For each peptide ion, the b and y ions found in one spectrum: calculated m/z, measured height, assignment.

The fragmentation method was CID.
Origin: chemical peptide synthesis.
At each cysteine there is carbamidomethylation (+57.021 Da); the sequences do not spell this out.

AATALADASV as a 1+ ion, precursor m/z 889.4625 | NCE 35
[428.250, 7](b5) [462.219, 2](y5) [499.287, 14](b6) [575.304, 6](y6)
[614.314, 19](b7) [646.341, 3](y7) [685.352, 98](b8) [747.388, 6](y8)
[772.384, 100](b9)

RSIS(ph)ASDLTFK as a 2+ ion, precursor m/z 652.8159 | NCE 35
[244.140, 10](b2) [294.181, 20](y2) [298.134, 5](b5(2+)) [341.650, 5](b6(2+))
[355.690, 9](y6(2+)) [357.224, 13](b3) [391.208, 13](y7(2+)) [395.229, 15](y3)
[399.163, 8](b7(2+)) [455.705, 7](b8(2+)) [474.707, 10](y8(2+)) [506.229, 20](b9(2+))
[508.313, 48](y4) [524.223, 11](b4) [531.249, 20](y9(2+)) [574.765, 10](y10(2+))
[579.763, 21](b10(2+)) [595.260, 100](b5) [623.340, 35](y5) [682.292, 4](b6)
[710.372, 3](y6) [781.409, 30](y7) [797.319, 23](b7) [910.403, 5](b8)
[948.407, 13](y8) [1011.451, 7](b9) [1061.491, 7](y9) [1148.523, 2](y10)
[1158.519, 12](b10)

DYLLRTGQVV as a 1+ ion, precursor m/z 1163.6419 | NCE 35
[392.182, 2](b3) [659.383, 1](y6) [661.367, 4](b5) [772.468, 1](y7)
[819.436, 1](b7) [885.552, 2](y8) [947.495, 4](b8) [1046.563, 7](b9)
[1048.615, 100](y9)

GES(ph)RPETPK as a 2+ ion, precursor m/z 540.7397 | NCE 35
[187.071, 4](b2) [244.166, 65](y2) [286.158, 1](y5(2+)) [304.115, 1](b5(2+))
[345.213, 40](y3) [354.070, 23](b3) [364.208, 14](y6(2+)) [368.637, 3](b6(2+))
[419.161, 29](b7(2+)) [447.708, 100](y7(2+)) [467.687, 6](b8(2+)) [474.256, 60](y4)
[510.171, 55](b4) [571.309, 48](y5) [727.410, 21](y6) [736.266, 28](b6)
[837.314, 55](b7) [894.408, 5](y7) [934.367, 5](b8)

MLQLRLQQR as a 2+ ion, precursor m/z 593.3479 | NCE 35
[175.119, 40](y1) [245.132, 20](b2) [303.178, 20](y2) [373.190, 40](b3)
[407.256, 20](y6(2+)) [431.236, 30](y3) [471.286, 40](y7(2+)) [486.274, 20](b4)
[506.292, 20](b8(2+)) [527.828, 30](y8(2+)) [544.320, 100](y4) [642.376, 60](b5)
[755.460, 20](b6) [813.505, 20](y6) [883.518, 50](b7) [1011.577, 80](b8)

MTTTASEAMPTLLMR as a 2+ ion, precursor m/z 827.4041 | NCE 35
[306.159, 3](y2) [419.243, 7](y3) [506.228, 4](b5) [532.328, 3](y4)
[593.260, 1](b6) [633.375, 2](y5) [711.360, 4](y13(2+)) [722.303, 6](b7)
[730.428, 100](y6) [793.340, 12](b8) [861.469, 50](y7) [924.380, 19](b9)
[932.506, 47](y8) [1061.548, 18](y9) [1148.580, 44](y10) [1219.617, 9](y11)
[1235.565, 4](b12) [1320.665, 4](y12) [1348.649, 3](b13) [1421.713, 1](y13)
[1479.689, 3](b14)